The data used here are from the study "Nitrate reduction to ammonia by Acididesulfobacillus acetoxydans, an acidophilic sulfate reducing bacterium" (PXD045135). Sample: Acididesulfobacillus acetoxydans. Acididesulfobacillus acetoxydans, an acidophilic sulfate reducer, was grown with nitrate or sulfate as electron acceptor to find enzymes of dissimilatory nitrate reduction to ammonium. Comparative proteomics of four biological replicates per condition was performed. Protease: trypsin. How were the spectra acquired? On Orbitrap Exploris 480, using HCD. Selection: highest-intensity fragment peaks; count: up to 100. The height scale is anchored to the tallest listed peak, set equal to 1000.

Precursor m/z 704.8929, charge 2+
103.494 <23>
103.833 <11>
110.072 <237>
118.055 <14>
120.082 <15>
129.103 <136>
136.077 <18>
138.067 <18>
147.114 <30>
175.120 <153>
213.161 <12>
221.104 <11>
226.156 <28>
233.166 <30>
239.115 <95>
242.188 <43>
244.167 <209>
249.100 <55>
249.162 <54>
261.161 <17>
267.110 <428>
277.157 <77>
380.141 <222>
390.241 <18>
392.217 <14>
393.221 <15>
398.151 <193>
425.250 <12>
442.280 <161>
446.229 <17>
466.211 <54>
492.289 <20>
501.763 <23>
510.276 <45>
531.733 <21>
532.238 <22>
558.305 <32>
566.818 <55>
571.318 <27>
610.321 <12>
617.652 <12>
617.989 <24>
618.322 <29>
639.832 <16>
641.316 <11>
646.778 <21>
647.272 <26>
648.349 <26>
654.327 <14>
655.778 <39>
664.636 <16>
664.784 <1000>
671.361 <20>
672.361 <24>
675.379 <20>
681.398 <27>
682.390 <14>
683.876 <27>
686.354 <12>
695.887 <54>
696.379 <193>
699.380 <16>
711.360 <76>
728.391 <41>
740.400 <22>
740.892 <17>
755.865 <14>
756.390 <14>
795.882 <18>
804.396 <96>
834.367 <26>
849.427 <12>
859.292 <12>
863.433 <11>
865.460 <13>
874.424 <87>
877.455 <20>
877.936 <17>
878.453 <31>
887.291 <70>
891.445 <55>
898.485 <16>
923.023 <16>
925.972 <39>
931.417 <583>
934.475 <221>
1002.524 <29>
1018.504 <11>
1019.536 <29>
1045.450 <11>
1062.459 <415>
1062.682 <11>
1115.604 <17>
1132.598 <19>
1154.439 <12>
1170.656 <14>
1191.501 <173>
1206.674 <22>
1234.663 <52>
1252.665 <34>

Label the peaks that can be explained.
136.077 (Y immonium), 175.120 (y1), 249.162 (a2), 277.157 (b2), 390.241 (b3), 446.229 (y7²⁺), 501.763 (y8-NH3²⁺), 510.276 (y8²⁺), 558.305 (y9-NH3²⁺), 566.818 (y9²⁺), 639.832 (y10-NH3²⁺), 648.349 (y10²⁺), 671.361 (y5), 681.398 (b5), 695.887 (parent-H2O²⁺), 696.379 (parent-NH3²⁺), 711.360 (y6-NH3), 874.424 (y7-NH3), 891.445 (y7), 1002.524 (y8-NH3), 1019.536 (y8), 1115.604 (y9-NH3), 1206.674 (a10), 1234.663 (b10)

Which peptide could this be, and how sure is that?
LYLKYGPNRER - 99%

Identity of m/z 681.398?
At m/z 681.398 the ion is b5, which denotes the first 5 residues (LYLKY), charge 1+.

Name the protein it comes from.
Small ribosomal subunit protein uS8 (rpsH, A0A8S0Y202), residues 62 to 72.